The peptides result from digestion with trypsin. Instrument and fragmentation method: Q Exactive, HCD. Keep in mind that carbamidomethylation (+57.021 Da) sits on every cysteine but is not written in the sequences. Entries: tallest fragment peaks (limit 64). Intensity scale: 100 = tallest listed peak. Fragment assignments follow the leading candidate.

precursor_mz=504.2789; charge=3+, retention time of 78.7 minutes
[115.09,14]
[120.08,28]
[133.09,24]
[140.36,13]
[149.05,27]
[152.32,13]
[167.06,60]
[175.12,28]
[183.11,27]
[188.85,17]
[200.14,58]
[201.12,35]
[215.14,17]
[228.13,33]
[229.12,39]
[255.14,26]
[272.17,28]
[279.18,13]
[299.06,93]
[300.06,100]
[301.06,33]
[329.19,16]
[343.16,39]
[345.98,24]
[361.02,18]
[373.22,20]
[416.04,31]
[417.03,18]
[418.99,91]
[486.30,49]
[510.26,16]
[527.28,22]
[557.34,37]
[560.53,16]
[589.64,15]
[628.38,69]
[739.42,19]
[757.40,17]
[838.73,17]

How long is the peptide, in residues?
14 residues.

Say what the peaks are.
175.12 y1
272.17 y2
373.22 y3
486.30 y4
557.34 y5
279.18 y5^2
628.38 y6
228.13 b2
343.16 b3
527.28 b5
255.14 y2-17
739.42 y7-18
510.26 b5-17
200.14 a2

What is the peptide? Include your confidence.
NIDLAQVEAAITPR (0.99)

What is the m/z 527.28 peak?
At m/z 527.28 the ion is b5, which denotes the first 5 residues (NIDLA), charge 1+.

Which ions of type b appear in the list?
b2, b3 and b5.

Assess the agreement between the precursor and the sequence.
The m/z should be 504.2790 in theory, so the error is -0.2 ppm.

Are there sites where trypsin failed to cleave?
Count: 0.